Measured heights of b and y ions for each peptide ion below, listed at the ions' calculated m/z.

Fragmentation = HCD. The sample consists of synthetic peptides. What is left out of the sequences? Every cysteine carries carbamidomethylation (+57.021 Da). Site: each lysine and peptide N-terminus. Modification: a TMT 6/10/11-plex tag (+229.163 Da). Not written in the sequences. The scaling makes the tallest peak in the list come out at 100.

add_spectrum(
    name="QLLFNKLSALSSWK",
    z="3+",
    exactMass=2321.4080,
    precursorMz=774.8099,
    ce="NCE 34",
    Mz=np.array([358.229,376.276,471.313,562.355,584.397,601.887,649.387,658.429,701.945,731.465,736.419,737.463,739.461,794.005,796.482,837.521,845.508,849.503,870.016,881.037,920.540,926.558,974.077,983.101,1007.572,1120.656]),
    RelativeIntensity=np.array([66,45,42,28,40,62,36,91,76,16,81,100,18,83,25,32,7,32,43,18,16,32,6,47,30,10]),
    ion=["b1","y1","b2","y2","b3","b6^2","y3","b7^2","b8^2","b4","y4","b9^2","y9^2","b10^2","y10^2","b11^2","b5","y5","y11^2","b12^2","y6","y12^2","b13^2","y13^2","y7","y8"]
)

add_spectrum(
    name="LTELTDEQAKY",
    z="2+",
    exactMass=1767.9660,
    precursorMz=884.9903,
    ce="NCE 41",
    Mz=np.array([343.254,444.302,539.339,573.345,610.376,686.429,738.435,787.476,794.453,867.477,902.503,982.504,1031.546,1083.552,1159.604,1196.636,1230.641,1325.679,1426.726]),
    RelativeIntensity=np.array([60,38,40,100,34,43,19,18,4,31,85,15,35,15,25,8,12,5,9]),
    ion=["b1","b2","y2","b3","y3","b4","y4","b5","b10^2","y5","b6","y6","b7","y7","b8","y8","b9","y9","y10"]
)

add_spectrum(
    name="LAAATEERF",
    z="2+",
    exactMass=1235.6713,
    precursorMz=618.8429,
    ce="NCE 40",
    Mz=np.array([166.086,322.187,343.254,414.291,451.230,485.328,536.303,556.366,657.413,681.320,752.357,786.456,823.394,894.432,915.498]),
    RelativeIntensity=np.array([18,64,97,79,95,98,14,100,64,7,10,62,18,44,23]),
    ion=["y1","y2","b1","b2","y3","b3","b8^2","b4","b5","y5","y6","b6","y7","y8","b7"]
)

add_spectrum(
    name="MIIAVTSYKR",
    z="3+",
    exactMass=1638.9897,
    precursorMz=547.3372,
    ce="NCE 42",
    Mz=np.array([175.119,266.692,348.224,361.211,391.740,442.264,474.295,491.798,527.316,583.858,587.379,640.400,658.416,695.440,733.446,757.484,782.472,858.532,883.520,982.588,1053.625,1108.627,1166.709]),
    RelativeIntensity=np.array([81,5,4,85,6,9,96,5,20,24,79,41,100,6,24,23,9,7,25,13,31,5,16]),
    ion=["y1","y2^2","y3^2","b1","y4^2","y5^2","b2","y6^2","y7^2","y8^2","b3","y9^2","b4","y3","b9^2","b5","y4","b6","y5","y6","y7","b8","y8"]
)

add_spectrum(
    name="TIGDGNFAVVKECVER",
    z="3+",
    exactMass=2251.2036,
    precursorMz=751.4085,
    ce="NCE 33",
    Mz=np.array([175.119,304.162,331.218,403.230,444.302,501.323,525.284,563.261,574.818,616.350,624.353,659.871,673.372,692.303,733.405,780.961,787.415,790.427,818.938,845.482,876.451,904.962,925.498,934.483,961.504,975.032,1005.520,1039.553,1049.561,1104.589,1148.630,1203.657,1247.698,1318.735]),
    RelativeIntensity=np.array([52,3,31,3,20,5,8,25,14,58,14,12,13,10,10,27,60,3,91,30,9,30,11,16,36,8,23,52,100,11,21,6,11,3]),
    ion=["y1","y2","b1","y3","b2","b3","y6^2","y4","y7^2","b4","y8^2","y9^2","b5","y5","y10^2","b11^2","b6","y11^2","y12^2","b12^2","y13^2","y14^2","b13^2","b7","y15^2","b14^2","b8","b15^2","y6","b9","y7","b10","y8","y9"]
)

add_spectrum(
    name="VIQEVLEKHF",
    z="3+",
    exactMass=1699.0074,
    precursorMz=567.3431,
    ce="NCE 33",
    Mz=np.array([329.239,330.705,395.226,442.323,451.768,501.303,570.381,660.403,686.395,699.424,789.446,798.492,902.530,911.576,1040.619]),
    RelativeIntensity=np.array([7,100,24,14,20,19,17,74,9,85,34,65,17,32,61]),
    ion=["b1","y3^2","y4^2","b2","y5^2","y6^2","b3","y3","y9^2","b4","y4","b5","y5","b6","b7"]
)

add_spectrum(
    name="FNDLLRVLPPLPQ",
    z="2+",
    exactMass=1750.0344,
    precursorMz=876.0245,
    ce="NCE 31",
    Mz=np.array([147.076,244.129,357.213,377.239,454.266,491.282,494.793,544.327,551.319,600.869,606.308,649.395,664.403,697.922,719.393,754.464,802.990,832.477,919.572,988.578,1032.656,1087.646,1145.740,1200.730,1260.767,1297.783,1374.810,1507.920]),
    RelativeIntensity=np.array([8,100,2,7,3,3,4,3,66,14,29,22,2,21,4,70,8,3,3,3,3,4,14,31,2,1,4,19]),
    ion=["y1","y2","y3","b1","y4","b2","b6^2","b7^2","y5","b8^2","b3","b9^2","y6","b10^2","b4","b11^2","b12^2","b5","y8","b6","y9","b7","y10","b8","y11","b9","y12","b11"]
)

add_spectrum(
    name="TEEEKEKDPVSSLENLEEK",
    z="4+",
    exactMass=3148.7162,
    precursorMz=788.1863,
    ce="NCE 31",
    Mz=np.array([374.226,376.276,460.260,505.318,521.306,538.305,559.648,589.303,591.999,602.827,625.022,634.361,654.033,683.044,718.346,720.738,747.445,763.753,781.456,801.767,811.467,838.969,839.461,861.488,882.476,925.490,937.030,980.546,990.531,1024.062,1080.604,1103.615,1145.125,1190.647,1202.146,1277.679,1473.800]),
    RelativeIntensity=np.array([1,17,2,29,1,1,100,2,1,3,13,41,6,17,2,17,12,41,2,51,1,20,31,13,12,3,3,1,7,2,2,2,5,1,5,2,8]),
    ion=["y4^2","y1","b2","y2","b7^3","b5^2","b8^3","b3","b9^3","b6^2","b10^3","y3","b11^3","b12^3","b4","b13^3","y4","b14^3","b7^2","b15^3","y15^3","b8^2","b16^3","y5","b17^3","b18^3","b10^2","b11^2","y6","b12^2","b13^2","y7","b14^2","y8","b15^2","y9","y11"]
)

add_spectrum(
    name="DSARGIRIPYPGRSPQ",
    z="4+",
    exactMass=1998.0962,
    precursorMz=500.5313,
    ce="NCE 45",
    Mz=np.array([147.076,244.129,321.172,329.196,330.187,331.161,345.197,358.698,415.240,432.229,453.596,485.947,487.262,493.291,499.620,503.266,504.954,544.284,552.309,598.359,618.350,641.337,659.367,670.875,679.891,748.926,756.928,784.444,804.400,829.473,901.453,1014.537]),
    RelativeIntensity=np.array([24,55,8,47,22,8,65,14,25,31,18,6,4,12,2,16,16,22,12,4,4,100,2,8,6,4,8,2,8,4,14,2]),
    ion=["y1","y2","y6^2","b7^3","b4^2","y3","b1","b5^2","b6^2","b2","b10^3","b11^3","y4","b7^2","y13^3","b3","b12^3","y5","y15^3","b9^2","b15^3","y6","b4","y12^2","b10^2","y13^2","b12^2","y14^2","y7","b6","y8","y9"]
)

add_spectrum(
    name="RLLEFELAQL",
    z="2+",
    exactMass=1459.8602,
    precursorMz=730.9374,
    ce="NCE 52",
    Mz=np.array([132.102,386.271,444.282,444.779,499.355,509.300,612.439,741.482,888.550,1017.593]),
    RelativeIntensity=np.array([53,76,10,43,17,52,24,100,24,38]),
    ion=["y1","b1","y4","b5^2","b2","b6^2","b3","b4","b5","b6"]
)

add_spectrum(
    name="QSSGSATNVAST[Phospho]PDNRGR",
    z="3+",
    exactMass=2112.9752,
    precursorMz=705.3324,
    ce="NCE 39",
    Mz=np.array([175.119,232.140,251.646,357.686,358.229,445.261,502.284,532.293,589.314,676.346,714.364,747.383,848.431,962.474,1061.542,1132.580]),
    RelativeIntensity=np.array([11,8,82,100,13,7,16,8,13,27,10,38,25,54,13,8]),
    ion=["y1","y2","y4^2","y6^2","b1","b2","y4","b3","b4","b5","y6","b6","b7","b8","b9","b10"]
)

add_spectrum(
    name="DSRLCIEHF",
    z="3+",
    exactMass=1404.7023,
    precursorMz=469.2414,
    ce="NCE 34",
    Mz=np.array([166.086,294.669,303.145,345.197,351.211,431.226,487.768,531.263,545.272,552.289,620.819,705.302,1103.572]),
    RelativeIntensity=np.array([17,3,10,21,2,18,12,7,1,100,12,1,3]),
    ion=["y1","b3^2","y2","b1","b4^2","b5^2","b6^2","y8^2","y4","b7^2","b8^2","y5","b7"]
)

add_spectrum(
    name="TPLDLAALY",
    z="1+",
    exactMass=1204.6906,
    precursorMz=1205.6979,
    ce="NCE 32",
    Mz=np.array([331.218,541.355,656.382,769.466,840.503,875.487,911.540,1024.624]),
    RelativeIntensity=np.array([39,11,100,39,62,4,68,31]),
    ion=["b1","b3","b4","b5","b6","y8","b7","b8"]
)

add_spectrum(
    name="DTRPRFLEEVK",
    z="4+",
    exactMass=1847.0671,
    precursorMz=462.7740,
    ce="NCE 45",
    Mz=np.array([285.838,301.677,345.197,376.276,415.570,428.254,446.245,475.344,497.295,501.788,501.966,558.330,602.346,604.387,622.851,623.871,687.372,733.429,993.582]),
    RelativeIntensity=np.array([2,5,100,74,1,3,2,25,1,9,9,2,2,10,3,9,2,4,1]),
    ion=["b5^3","b3^2","b1","y1","b8^3","b5^2","b2","y2","y6^2","b6^2","y10^3","b7^2","b3","y3","b8^2","y8^2","b9^2","y4","y6"]
)